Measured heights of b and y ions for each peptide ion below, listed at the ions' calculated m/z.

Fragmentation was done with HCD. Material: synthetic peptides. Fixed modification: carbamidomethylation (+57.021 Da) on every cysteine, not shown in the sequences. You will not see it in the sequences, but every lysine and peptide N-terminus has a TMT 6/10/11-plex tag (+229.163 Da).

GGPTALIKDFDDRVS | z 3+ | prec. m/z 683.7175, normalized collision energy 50
853.369(50) <y7>, 839.519(90) <b7>, 787.453(30) <b11^2+>, 738.342(270) <y6>,
726.435(500) <b6>, 656.405(60) <b9^2+>, 613.351(999) <b5>, 598.892(40) <b8^2+>,
591.273(70) <y5>, 542.314(619) <b4>, 476.246(949) <y4>, 441.266(50) <b3>,
361.219(849) <y3>, 344.213(629) <b2>, 287.192(450) <b1>, 205.118(120) <y2>,
106.050(30) <y1>

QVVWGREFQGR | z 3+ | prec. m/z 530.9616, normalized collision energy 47
799.466(20) <b5>, 742.445(20) <b4>, 636.310(120) <y5>, 617.328(20) <y10^2+>,
616.343(10) <b8^2+>, 567.794(30) <y9^2+>, 556.366(270) <b3>, 542.809(30) <b7^2+>,
518.260(40) <y8^2+>, 507.267(190) <y4>, 478.287(50) <b6^2+>, 457.297(699) <b2>,
425.220(20) <y7^2+>, 396.709(20) <y6^2+>, 360.199(80) <y3>, 358.229(999) <b1>,
232.140(100) <y2>, 175.119(310) <y1>, 120.081(170) <imm(F)>

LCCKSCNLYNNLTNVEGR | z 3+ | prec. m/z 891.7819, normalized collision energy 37
1653.765(20) <y14>, 1566.733(20) <y13>, 1406.702(50) <y12>, 1381.679(30) <b7>,
1292.659(80) <y11>, 1250.113(120) <b17^2+>, 1221.603(20) <b16^2+>, 1179.575(260) <y10>,
1166.046(100) <y17^2+>, 1157.081(20) <b15^2+>, 1107.547(60) <b14^2+>, 1086.030(20) <y16^2+>,
1050.526(40) <b13^2+>, 1016.512(290) <y9>, 1006.015(30) <y15^2+>, 1000.002(100) <b12^2+>,
943.460(320) <b11^2+>, 902.469(160) <y8>, 886.438(729) <b10^2+>, 829.417(280) <b9^2+>,
788.426(150) <y7>, 747.885(450) <b8^2+>, 691.343(999) <b7^2+>, 675.342(300) <y6>,
663.316(50) <b3>, 634.322(210) <b6^2+>, 574.294(180) <y5>, 554.306(120) <b5^2+>,
510.790(130) <b4^2+>, 503.285(110) <b2>, 460.251(110) <y4>, 361.183(180) <y3>,
343.254(290) <b1>, 232.140(689) <y2>, 175.119(270) <y1>